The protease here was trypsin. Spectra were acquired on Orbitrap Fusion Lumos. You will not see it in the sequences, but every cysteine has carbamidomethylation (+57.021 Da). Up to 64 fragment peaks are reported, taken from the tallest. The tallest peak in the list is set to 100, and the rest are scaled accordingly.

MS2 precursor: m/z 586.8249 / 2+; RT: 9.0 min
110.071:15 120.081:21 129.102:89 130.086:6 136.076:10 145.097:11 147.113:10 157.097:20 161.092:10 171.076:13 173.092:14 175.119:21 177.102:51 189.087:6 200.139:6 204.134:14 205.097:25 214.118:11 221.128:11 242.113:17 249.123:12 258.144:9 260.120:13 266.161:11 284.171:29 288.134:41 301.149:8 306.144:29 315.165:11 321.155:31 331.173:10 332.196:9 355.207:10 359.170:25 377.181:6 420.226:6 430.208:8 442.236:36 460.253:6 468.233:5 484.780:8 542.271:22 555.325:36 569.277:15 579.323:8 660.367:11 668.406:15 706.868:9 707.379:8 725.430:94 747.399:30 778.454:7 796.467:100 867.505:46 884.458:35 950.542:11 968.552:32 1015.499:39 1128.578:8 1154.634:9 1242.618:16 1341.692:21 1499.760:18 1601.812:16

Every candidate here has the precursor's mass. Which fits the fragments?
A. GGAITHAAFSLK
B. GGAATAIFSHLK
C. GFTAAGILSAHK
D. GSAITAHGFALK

Option C, GFTAAGILSAHK. Matched ions (b and y): 1 for A, 1 for B, 14 for C and 1 for D.

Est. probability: 99%
Identified fragments: [(796.467, "y8"), (725.430, "y7"), (129.102, "y1-H2O"), (177.102, "a2"), (867.505, "y9"), (288.134, "b3-H2O"), (442.236, "y4"), (555.325, "y5"), (968.552, "y10"), (306.144, "b3"), (284.171, "y2"), (205.097, "b2"), (359.170, "b4-H2O"), (120.081, "immonium F"), (110.071, "immonium H"), (668.406, "y6"), (173.092, "internal TA"), (249.123, "internal FT"), (221.128, "internal FT-CO"), (145.097, "internal TA-CO"), (950.542, "y10-H2O"), (266.161, "y2-H2O"), (147.113, "y1"), (355.207, "y3"), (484.780, "y10++"), (430.208, "b5-H2O"), (301.149, "internal TAAG"), (778.454, "y8-H2O"), (377.181, "b4"), (130.086, "y1-NH3")]
Further peaks fit a co-eluting peptide: GVTSAVNIMHSSLQQGK [z=3] - b2 157.097, y2 204.134, b3 258.144, y4 460.253, y6 660.367, y7 747.399, y8 884.458, y9 1015.499, y10 1128.578, y11 1242.618, y12 1341.692, y14 1499.760